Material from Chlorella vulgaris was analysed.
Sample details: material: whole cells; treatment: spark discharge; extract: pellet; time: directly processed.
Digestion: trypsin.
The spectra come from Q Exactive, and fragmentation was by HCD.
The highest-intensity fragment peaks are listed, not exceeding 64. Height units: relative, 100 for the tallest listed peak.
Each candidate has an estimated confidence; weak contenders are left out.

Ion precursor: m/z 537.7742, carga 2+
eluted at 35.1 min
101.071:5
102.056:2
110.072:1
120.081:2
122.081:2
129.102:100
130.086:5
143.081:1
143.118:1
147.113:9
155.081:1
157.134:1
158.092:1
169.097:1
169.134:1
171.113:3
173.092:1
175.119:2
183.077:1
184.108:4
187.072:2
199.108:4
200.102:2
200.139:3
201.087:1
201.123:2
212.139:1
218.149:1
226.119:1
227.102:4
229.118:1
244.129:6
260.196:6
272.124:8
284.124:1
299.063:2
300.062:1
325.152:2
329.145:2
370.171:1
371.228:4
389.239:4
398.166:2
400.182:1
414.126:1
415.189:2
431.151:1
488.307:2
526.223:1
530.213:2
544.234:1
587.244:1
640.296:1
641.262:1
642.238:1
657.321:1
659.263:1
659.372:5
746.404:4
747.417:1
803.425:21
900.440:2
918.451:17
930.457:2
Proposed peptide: (cam)-VDGSGNVELK, 0.85; else other, 0.15
Molecular formula: C44H75N13O18; Calculated mass: 1073.5353 Da; Precursor mass error: -1.4 ppm; Intensity explained: 73%; Neutral mass: 1073.534 Da; Residues whose order the peaks leave open: G5-N6
Fragment ions: a1 at 129.102; y8 at 803.425; y9 at 918.451; y1 at 147.113; b2 at 272.124; a2 at 244.129; y2 at 260.196; y6 at 659.372; y1-NH3 at 130.086; y3-H2O at 371.228; y3 at 389.239; y7 at 746.404; y9-H2O at 900.440; b3 at 329.145; Imm-E at 102.056; y4 at 488.307; int. VE-CO at 201.123; b4-H2O at 398.166; int. VE at 229.118; b6 at 587.244; int. GNVE at 400.182